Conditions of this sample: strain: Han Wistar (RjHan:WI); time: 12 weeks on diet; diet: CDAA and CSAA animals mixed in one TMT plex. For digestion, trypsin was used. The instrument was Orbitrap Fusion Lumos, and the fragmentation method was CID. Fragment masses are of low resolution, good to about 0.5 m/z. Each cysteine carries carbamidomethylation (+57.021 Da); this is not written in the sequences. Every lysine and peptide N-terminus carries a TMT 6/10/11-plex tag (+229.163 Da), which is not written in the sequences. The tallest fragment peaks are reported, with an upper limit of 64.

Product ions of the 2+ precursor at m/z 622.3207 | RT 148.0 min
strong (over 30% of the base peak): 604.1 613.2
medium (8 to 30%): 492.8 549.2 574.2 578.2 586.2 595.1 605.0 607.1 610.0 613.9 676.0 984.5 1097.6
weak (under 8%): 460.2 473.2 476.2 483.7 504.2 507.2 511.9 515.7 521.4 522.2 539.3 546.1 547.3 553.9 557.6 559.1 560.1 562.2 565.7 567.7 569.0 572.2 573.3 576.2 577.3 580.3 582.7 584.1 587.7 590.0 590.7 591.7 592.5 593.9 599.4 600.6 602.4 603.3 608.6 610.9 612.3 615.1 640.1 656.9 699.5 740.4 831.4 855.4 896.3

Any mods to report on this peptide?
Modifications to report: none.

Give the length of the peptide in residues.
9 residues long.

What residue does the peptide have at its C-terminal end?
Glutamine (Q)

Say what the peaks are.
b2+ 473.2 | y4+ 504.2 | precursor-H2O++ 613.2 | b5+ 740.4 | b6+ 855.4 | b7+ 984.5 | b8+ 1097.6

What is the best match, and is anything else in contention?
ENGPLDELQ
Probability correct: 0.98

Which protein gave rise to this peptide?
Mitoguardin 2 (Miga2, A6JTY1), residues 585 to 593.

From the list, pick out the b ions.
b2, b5, b6, b7 and b8.